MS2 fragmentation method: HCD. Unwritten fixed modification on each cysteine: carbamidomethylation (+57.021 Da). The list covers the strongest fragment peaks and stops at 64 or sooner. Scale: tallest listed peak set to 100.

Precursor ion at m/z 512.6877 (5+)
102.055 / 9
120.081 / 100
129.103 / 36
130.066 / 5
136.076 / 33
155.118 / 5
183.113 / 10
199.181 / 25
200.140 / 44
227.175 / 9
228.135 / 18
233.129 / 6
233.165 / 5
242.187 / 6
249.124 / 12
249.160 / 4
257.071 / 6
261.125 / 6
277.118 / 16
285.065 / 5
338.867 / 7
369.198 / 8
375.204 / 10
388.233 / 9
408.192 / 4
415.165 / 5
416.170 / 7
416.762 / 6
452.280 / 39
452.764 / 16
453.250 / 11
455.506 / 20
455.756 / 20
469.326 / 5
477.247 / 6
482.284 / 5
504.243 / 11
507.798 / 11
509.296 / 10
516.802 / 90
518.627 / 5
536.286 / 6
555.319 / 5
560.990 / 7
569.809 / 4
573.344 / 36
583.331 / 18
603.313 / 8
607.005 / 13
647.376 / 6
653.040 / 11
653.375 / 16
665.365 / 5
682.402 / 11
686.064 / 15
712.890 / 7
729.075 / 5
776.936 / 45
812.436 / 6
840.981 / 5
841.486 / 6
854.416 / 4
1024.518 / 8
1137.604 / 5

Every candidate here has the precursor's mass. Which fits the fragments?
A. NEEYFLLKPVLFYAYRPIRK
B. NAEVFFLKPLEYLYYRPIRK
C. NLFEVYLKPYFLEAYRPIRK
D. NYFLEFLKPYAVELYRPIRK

NLFEVYLKPYFLEAYRPIRK, labeled C.

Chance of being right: 99%
Matched peaks: 102.055 -> imm E, 120.081 -> imm F, 129.103 -> y1-H2O, 136.076 -> imm Y, 200.140 -> a2, 228.135 -> b2, 233.129 -> int PY-CO, 242.187 -> int LK, 249.124 -> int FE-CO, 261.125 -> int PY, 277.118 -> int FE, 375.204 -> b3, 408.192 -> int PYF, 416.762 -> y6^2, 452.280 -> y7^2, 504.243 -> b4, 507.798 -> y8-H2O^2, 516.802 -> y8^2, 536.286 -> int KPYF, 560.990 -> y13^3, 573.344 -> y9^2, 603.313 -> b5, 653.040 -> y15^3, 653.375 -> y15^3 isotope, 686.064 -> y16^3, 729.075 -> y17^3, 776.936 -> y12^2, 840.981 -> y13^2, 841.486 -> y13^2 isotope